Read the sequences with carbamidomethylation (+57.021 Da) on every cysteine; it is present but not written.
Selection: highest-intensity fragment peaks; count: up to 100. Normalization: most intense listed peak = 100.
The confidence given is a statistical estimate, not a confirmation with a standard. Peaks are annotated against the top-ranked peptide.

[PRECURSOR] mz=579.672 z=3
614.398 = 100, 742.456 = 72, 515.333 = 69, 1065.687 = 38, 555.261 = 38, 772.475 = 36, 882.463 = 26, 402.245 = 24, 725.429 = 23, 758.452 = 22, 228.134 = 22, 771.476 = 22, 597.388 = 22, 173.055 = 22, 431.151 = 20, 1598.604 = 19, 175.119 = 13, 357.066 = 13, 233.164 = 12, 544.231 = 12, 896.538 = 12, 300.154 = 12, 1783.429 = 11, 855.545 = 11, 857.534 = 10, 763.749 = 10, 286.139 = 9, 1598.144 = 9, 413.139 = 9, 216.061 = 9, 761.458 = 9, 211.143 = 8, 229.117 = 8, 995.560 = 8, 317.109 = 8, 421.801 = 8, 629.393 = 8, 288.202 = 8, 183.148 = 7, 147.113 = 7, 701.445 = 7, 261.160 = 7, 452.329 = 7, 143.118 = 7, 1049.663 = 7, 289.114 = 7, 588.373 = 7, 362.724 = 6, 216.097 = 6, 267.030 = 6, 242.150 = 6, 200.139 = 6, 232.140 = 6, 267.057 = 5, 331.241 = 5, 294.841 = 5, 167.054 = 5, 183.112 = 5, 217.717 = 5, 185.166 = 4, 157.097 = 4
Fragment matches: y1 at 175.12 | y2 at 288.20 | y3 at 402.25 | y4 at 515.33 | y5 at 614.40 | y6 at 742.46 | y7 at 855.55 | y9 at 1065.69 | y10++ at 597.39 | b2 at 216.06 | b3 at 317.11 | b4 at 431.15 | b5 at 544.23 | b8 at 882.46 | b9 at 995.56 | y6-NH3 at 725.43 | b4-H2O at 413.14 | a3 at 289.11 | internal PI-CO at 183.15 | internal NI-CO at 200.14 | internal PI at 211.14 | internal TN at 216.10 | internal NI at 228.13 | internal LQ at 242.15
Sequences that fit:
  (carb)-GDTNIKPILQVINIR (0.99)
PTMs: carbamylation on the N-terminus | Theoretical neutral mass: 1735.9945 Da | Share of listed intensity explained: 58% | From protein: Replication protein A 70 kDa DNA-binding subunit (RPA1, P27694) | Residues: 17-31 | Organism: Homo sapiens | Order not shown by the fragments: G1-D2, P7-I8

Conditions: Source organism: Homo sapiens. Sample details: strain: NB4; material: cells; medium: RPMI-1640; method: label-free nanoLC-MS/MS, Q Exactive, Top10 HCD. The protein sample was treated with trypsin for digestion. The method of fragmentation was HCD.